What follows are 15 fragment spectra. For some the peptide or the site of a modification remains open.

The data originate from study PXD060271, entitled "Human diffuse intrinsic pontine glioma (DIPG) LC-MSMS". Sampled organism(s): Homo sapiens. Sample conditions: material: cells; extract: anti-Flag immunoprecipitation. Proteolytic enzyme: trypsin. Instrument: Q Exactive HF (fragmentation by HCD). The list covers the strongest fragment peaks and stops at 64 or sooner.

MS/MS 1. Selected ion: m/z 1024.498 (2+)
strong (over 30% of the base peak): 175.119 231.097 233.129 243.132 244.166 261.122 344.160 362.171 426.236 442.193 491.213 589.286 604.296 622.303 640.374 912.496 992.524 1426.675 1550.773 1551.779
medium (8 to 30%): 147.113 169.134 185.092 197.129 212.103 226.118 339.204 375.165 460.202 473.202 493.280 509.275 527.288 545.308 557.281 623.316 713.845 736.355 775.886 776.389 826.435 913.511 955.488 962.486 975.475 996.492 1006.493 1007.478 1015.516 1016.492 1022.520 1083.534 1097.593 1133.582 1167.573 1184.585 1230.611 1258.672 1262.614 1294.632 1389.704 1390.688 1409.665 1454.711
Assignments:
- y5, 622.30
- y6 +N, 736.36
- b2 +SP, 185.09
- b4 +LQ, 426.24
- b5 +T, 527.29
- b6 +I, 640.37
- b8 +GE, 826.44
- b9 +E, 955.49
- b10 +Q, 1083.53
- b11 +T, 1184.59
- b13 +QN, 1426.68
- y2-18, 243.13
- y5-18, 604.30
- b5-18, 509.28
- b11-17, 1167.57
- b12-18, 1294.63
- b13-17, 1409.67
- int(PLQ), 339.20
- int(TQN), 344.16
- int(PYT), 362.17
- int(NPY), 375.17
- int(PYTE), 491.21
Matches:
* SPLQTIGEEQTQNPYTEL (prob. 99%)
Modified residues: none; Protein's organism: Homo sapiens

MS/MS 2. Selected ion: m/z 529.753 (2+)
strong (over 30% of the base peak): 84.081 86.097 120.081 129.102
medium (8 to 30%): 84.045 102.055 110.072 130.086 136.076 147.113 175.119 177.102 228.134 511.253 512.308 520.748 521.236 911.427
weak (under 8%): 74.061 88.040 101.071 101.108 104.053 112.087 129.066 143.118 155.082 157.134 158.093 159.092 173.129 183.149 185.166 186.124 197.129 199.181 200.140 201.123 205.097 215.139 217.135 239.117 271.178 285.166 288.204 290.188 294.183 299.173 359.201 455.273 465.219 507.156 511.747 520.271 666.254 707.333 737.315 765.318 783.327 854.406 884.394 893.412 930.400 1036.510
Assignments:
- y1 +K, 147.11
- y2 +F, 294.18
- y5 +YE[Cation:Na]V, 707.33
- y6 +F, 854.41
- y7 +G, 911.43
- b2 +FG, 205.10
- b5 +FYE[Cation:Na], 666.25
- b6 +V, 765.32
- y1-18, 129.10
- y1-17, 130.09
- y7-18, 893.41
- a2, 177.10
- prec-18^2, 520.75
- prec-17^2, 521.24
- imm K-17, 84.08
- imm K, 101.11
- imm F, 120.08
- imm Y, 136.08
Matches:
* FGFYEVFK, carrying a sodium ion in place of a proton (+21.982 Da) at an undetermined site (prob. 90%)
Protein's organism: Homo sapiens

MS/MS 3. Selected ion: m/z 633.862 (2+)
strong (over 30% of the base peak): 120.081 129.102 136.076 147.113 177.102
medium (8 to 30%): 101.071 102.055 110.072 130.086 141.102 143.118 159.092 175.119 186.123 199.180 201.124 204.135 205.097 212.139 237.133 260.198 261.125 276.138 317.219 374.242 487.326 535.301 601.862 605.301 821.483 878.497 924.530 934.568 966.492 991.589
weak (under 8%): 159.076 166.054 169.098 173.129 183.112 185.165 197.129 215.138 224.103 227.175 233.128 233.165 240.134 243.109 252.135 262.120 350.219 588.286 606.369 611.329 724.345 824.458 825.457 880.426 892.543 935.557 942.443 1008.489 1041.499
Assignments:
- y1 +K, 147.11
- y2 +L, 260.20
- y3 +G, 317.22
- y7, 878.50
- y8 +L, 991.59
- b2 +M[Oxidation]K, 276.14
- b5 +LD[Carbamidomethyl]Y, 724.35
- y1-18, 129.10
- y1-17, 130.09
- b2-64, 212.14
- prec-64^2, 601.86
- imm Y, 136.08
Matches:
* M[Oxidation]KLD[Carbamidomethyl]YILGLK (prob. 30%)
* [Carbamidomethyl]-M[Oxidation]KLDYILGLK (prob. 20%)
* M[Oxidation]K[Carbamidomethyl]LDYILGLK (prob. 5%)

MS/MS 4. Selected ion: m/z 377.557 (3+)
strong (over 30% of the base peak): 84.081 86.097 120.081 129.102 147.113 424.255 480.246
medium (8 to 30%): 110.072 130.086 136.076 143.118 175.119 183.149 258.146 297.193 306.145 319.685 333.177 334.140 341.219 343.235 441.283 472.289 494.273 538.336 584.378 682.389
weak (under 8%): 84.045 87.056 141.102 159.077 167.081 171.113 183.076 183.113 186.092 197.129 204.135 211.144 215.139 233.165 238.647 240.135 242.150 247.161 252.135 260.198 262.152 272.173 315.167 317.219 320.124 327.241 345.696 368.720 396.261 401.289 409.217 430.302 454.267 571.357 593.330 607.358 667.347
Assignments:
- y1 +K, 147.11
- y2 +E[Carbamidomethyl], 333.18
- y3 +F, 480.25
- y4 +L, 593.33
- y5^2 +P, 345.70
- b3 +KVV, 327.24
- b4 +N, 441.28
- b5 +P, 538.34
- y1-18, 129.10
- y1-17, 130.09
- y2-18, 315.17
- b2-17, 211.14
- b4-17, 424.26
- int(FE[Carbamidomethyl]-28), 306.15
- int(FE[Carbamidomethyl]), 334.14
- imm K-17, 84.08
- imm L/I, 86.10
- imm N, 87.06
- imm F, 120.08
Matches:
* KVVNPLFE[Carbamidomethyl]K (prob. 75%)

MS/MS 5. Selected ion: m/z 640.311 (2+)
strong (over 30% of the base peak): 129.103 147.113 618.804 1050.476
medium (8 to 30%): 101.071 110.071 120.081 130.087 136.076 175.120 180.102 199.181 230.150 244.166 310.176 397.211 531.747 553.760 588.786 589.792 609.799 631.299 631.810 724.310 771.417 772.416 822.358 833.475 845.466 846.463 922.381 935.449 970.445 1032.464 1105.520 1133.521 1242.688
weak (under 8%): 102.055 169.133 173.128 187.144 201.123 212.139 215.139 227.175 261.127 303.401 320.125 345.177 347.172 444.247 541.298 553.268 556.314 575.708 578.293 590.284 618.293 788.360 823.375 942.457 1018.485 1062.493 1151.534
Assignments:
- y1 +K, 147.11
- y2 +Y, 310.18
- y4 +VF, 556.31
- y6 +ED[Cation:Na], 822.36
- y7 +I, 935.45
- y8 +D, 1050.48
- y9^2 +K, 589.79
- b2 +TK, 230.15
- b3 +D, 345.18
- b6 +IED[Cation:Na], 724.31
- b7 +V, 823.38
- b8 +F, 970.45
- b9 +Y, 1133.52
- y1-18, 129.10
- y1-17, 130.09
- y8-18, 1032.46
- b2-18, 212.14
- a8, 942.46
- a9, 1105.52
- imm E, 102.06
- imm F, 120.08
- imm Y, 136.08
Matches:
* TKDIEDVFYK with a sodium ion in place of a proton (+21.982 Da) (unlocalised) (prob. 90%)
Protein's organism: Homo sapiens

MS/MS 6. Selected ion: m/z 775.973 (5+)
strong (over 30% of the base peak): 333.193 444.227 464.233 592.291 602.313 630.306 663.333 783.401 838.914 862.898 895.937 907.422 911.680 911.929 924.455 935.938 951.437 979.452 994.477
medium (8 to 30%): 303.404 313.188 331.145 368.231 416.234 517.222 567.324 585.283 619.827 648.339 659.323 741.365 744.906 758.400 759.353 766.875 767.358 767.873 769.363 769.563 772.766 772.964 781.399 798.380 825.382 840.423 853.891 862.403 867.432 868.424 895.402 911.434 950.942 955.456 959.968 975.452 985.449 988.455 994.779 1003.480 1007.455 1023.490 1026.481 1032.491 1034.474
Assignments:
- y6, 663.33
- y11^2, 659.32
- y13^2 +YD, 798.38
- y14^2 +Q, 862.40
- y15^2 +F, 935.94
- y16^2 +S, 979.45
- b5, 567.32
- b7 +SE, 783.40
- b11^2, 619.83
- b14^2 +PPE, 781.40
- b15^2 +D, 838.91
- b16^2 +N, 895.94
- b17^2 +Q, 959.97
- b18^2 +S, 1003.48
- y7-18, 758.40
- y14-17^2, 853.89
- y17-18^2, 1034.47
- b17-17^2, 951.44
- b18-18^2, 994.48
- y14^2 13C, 862.90
Matches:
* VVRPDSELGERPPEDNQSFQYDH[Carbamidomethyl]EAFLGKEDSK (prob. 25%)
* VVRPDSELGERPPEDNQSFQYDHE[Carbamidomethyl]AFLGKEDSK (prob. 10%)

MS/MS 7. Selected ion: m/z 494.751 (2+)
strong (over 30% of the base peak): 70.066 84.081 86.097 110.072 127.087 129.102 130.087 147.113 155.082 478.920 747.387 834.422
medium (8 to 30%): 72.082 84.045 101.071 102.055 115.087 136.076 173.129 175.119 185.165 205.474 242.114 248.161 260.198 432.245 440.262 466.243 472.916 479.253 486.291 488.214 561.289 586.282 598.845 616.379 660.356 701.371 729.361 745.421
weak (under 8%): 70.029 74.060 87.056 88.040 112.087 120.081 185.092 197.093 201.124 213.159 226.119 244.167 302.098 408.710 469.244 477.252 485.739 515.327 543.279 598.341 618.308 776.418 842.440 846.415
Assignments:
- y1 +K, 147.11
- y2 +I, 260.20
- y3 +D[Carbamidomethyl], 432.25
- y4 +E, 561.29
- y5 +V, 660.36
- y6 +S, 747.39
- y7 +S, 834.42
- y8^2 +P, 466.24
- b2 +GP, 155.08
- b3 +S, 242.11
- y1-18, 129.10
- y1-17, 130.09
- y4-18, 543.28
- y7-18^2, 408.71
- a2, 127.09
- int(PS), 185.09
- int(ED[Carbamidomethyl]), 302.10
- imm P, 70.07
- imm V, 72.08
- imm E-18, 84.05
- imm K-17, 84.08
- imm L/I, 86.10
- imm E, 102.06
Matches:
* GPSSVED[Carbamidomethyl]IK (prob. 70%)

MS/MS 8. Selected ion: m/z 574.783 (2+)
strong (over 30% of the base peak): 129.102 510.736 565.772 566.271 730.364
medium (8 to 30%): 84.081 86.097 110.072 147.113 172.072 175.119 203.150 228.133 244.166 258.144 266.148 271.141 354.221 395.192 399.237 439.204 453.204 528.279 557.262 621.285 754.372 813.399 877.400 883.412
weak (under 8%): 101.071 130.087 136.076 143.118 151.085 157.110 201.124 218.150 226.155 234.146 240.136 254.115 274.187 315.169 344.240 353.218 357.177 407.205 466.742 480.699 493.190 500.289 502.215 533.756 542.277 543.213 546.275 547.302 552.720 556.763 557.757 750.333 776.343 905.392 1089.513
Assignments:
- y1 +K, 147.11
- y2 +P, 244.17
- y3 +E[Cation:Na], 395.19
- y5 +PE, 621.29
- y6 +E, 750.33
- b3 +RLE, 399.24
- b4 +E, 528.28
- b6 +PE, 754.37
- b7 +E[Cation:Na], 905.39
- b7^2, 453.20
- y1-18, 129.10
- y1-17, 130.09
- y2-18, 226.16
- a7, 877.40
- prec-18^2, 565.77
- prec-17^2, 566.27
- imm K-17, 84.08
- imm L/I, 86.10
Matches:
* RLEEPEEPK + a sodium ion in place of a proton (+21.982 Da) (site open) (prob. 90%)
Protein's organism: Homo sapiens

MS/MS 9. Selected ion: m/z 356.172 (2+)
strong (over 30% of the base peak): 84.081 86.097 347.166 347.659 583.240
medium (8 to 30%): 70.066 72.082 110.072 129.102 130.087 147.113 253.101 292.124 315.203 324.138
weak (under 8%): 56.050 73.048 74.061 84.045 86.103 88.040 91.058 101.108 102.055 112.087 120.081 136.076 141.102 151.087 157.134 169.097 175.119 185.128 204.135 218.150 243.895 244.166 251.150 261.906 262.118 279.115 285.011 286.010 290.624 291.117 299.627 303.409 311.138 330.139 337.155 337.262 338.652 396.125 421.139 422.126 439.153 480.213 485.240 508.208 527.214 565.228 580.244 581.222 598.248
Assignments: none made
Matches: unassigned

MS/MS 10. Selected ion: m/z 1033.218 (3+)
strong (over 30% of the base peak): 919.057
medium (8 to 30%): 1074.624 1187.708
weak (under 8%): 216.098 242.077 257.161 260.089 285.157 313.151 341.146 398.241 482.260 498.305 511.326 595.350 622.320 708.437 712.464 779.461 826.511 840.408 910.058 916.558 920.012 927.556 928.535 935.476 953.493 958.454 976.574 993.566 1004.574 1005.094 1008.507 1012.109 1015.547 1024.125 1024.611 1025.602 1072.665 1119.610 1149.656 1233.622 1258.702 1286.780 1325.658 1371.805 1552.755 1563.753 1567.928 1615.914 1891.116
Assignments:
- y6, 712.46
- y7 +N, 826.51
- y8 +T, 927.56
- y9 +F, 1074.62
- y10 +I, 1187.71
- y11 +V, 1286.78
- y15, 1615.91
- b3 +DGS, 260.09
- b9, 840.41
- b10 +I, 953.49
- b3-18, 242.08
- b4-18, 341.15
- b7-18, 622.32
- b12-18, 1119.61
- int(TNP), 313.15
- int(PLAAE), 482.26
- int(PLAAEI), 595.35
Matches:
* DGSVPLAAEILAGGC[Carbamidomethyl]AGGSQVIFTNPLE[Methyl]IVK (prob. 35%)

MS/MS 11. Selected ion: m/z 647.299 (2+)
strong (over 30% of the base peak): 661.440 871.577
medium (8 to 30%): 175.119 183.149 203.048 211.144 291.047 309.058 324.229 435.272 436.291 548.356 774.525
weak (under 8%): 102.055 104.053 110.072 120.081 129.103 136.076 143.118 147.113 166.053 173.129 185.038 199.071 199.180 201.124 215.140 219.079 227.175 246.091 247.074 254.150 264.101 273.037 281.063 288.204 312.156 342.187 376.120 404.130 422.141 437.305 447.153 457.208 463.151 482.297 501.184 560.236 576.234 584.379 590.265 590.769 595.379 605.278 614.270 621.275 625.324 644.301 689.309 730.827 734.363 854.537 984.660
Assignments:
- y2 +NM, 264.10
- y5 +PLM[Oxidation], 621.28
- y6 +L, 734.36
- b2 +DM, 247.07
- b3 +E, 376.12
- b4 +A, 447.15
- b5 +L, 560.24
- y2-18, 246.09
- a2, 219.08
- imm E, 102.06
- imm M, 104.05
Matches:
* DMEALLPLM[Oxidation]NM (prob. 50%)
* DM[Oxidation]EALLPLMNM (prob. 15%)

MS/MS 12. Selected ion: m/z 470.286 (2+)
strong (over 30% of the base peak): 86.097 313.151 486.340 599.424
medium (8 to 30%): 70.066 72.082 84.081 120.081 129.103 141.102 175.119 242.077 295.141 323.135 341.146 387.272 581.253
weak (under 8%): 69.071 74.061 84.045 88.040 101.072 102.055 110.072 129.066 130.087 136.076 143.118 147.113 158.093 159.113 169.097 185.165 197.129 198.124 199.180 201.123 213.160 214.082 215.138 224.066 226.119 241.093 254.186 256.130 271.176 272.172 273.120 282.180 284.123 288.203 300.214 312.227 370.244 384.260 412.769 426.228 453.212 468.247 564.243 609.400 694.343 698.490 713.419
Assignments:
- y1 +R, 175.12
- y2 +L, 288.20
- y3 +V, 387.27
- y4 +V, 486.34
- y5 +I, 599.42
- y5^2, 300.21
- y6 +V, 698.49
- b3 +GD[Dehydrated]S, 242.08
- b4 +V, 341.15
- y1-17, 158.09
- y2-17, 271.18
- y3-17, 370.24
- y7-18^2, 384.26
- b3-18, 224.07
- b4-18, 323.14
- a3, 214.08
- a4, 313.15
- int(VI-28), 185.17
- int(VI), 213.16
- int(D[Dehydrated]SV), 284.12
- int(VIV), 312.23
- imm V, 72.08
- imm L/I, 86.10
Matches:
* GD[Dehydrated]SVIVVLR (prob. 45%)
* GDS[Dehydrated]VIVVLR (prob. 40%)
Protein's organism: Homo sapiens

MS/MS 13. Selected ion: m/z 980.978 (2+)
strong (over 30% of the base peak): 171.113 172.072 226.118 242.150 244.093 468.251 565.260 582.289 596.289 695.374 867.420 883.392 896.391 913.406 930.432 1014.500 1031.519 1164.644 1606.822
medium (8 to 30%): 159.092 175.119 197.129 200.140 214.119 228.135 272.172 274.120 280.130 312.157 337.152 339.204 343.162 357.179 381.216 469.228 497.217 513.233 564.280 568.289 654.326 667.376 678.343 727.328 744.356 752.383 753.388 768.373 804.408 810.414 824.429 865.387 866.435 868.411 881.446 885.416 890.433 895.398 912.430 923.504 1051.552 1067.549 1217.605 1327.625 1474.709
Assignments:
- y2 +NF, 280.13
- y3 +G, 337.15
- y5 +NI, 564.28
- y9, 1031.52
- y10 +W, 1217.61
- b2 +VN, 214.12
- b3 +E, 343.16
- b7, 744.36
- b8 +W, 930.43
- y9-17, 1014.50
- b7-17, 727.33
- b8-18, 912.43
- b8-17, 913.41
- int(PQL), 339.20
- int(LEN), 357.18
- int(PQLEN), 582.29
- int(PQLENI), 695.37
- imm W, 159.09
Matches:
* VNESSLNWPQLENIGNF (prob. 90%)
Modified residues: none; Protein's organism: Homo sapiens

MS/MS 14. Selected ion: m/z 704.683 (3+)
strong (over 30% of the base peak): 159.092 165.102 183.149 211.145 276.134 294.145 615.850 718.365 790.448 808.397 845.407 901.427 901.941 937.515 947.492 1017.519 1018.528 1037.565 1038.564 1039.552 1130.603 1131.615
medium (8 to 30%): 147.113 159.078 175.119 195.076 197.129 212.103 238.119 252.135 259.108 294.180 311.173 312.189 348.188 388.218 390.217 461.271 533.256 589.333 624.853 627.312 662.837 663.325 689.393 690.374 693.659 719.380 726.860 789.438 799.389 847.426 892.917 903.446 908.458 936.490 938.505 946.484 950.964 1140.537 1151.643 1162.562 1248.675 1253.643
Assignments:
- y1 +R, 175.12
- y7, 845.41
- y9 +TH[Carbamidomethyl], 1140.54
- y10 +L, 1253.64
- y10^2, 627.31
- y12^2 +QA, 726.86
- y13^2 +Y, 808.40
- y14^2 +W, 901.43
- y15^2 +V, 950.96
- b2 +NP, 212.10
- b3 +V, 311.17
- b11^2, 662.84
- b12^2 +L, 719.38
- y13-18^2, 799.39
- y14-17^2, 892.92
- b2-17, 195.08
- b3-17, 294.15
- imm W, 159.09
Matches:
* NPVWYQALTH[Carbamidomethyl]GLNEEQR (prob. 70%)

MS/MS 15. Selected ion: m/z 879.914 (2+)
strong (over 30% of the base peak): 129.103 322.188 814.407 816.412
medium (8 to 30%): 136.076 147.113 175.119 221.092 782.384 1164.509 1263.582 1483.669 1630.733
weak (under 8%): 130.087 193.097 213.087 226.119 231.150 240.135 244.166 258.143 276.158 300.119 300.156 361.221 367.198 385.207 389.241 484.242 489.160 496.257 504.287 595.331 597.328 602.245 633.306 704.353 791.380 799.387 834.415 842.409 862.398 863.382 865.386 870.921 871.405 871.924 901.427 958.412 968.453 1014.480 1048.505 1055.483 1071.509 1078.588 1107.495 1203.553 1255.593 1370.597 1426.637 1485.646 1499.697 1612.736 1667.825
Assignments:
- y1 +K, 147.11
- y2 +E, 276.16
- y3 +L, 389.24
- y5 +ED, 633.31
- y6 +A, 704.35
- y7 +S, 791.38
- y10 +D[Dehydrated]FE, 1164.51
- y11 +V, 1263.58
- y12 +Y, 1426.64
- y14 +FG, 1630.73
- b4, 496.26
- b5 +V, 595.33
- b8 +D[Dehydrated]FE, 968.45
- b9 +S, 1055.48
- b12 +AED, 1370.60
- b13 +L, 1483.67
- b14 +E, 1612.74
- y1-18, 129.10
- y1-17, 130.09
- y2-18, 258.14
- prec-18^2, 870.92
- prec-17^2, 871.41
- imm Y, 136.08
Matches:
* KFGYVD[Dehydrated]FESAEDLEK (prob. 65%)
* KFGYVDFE[Dehydrated]SAEDLEK (prob. 25%)
Protein's organism: Homo sapiens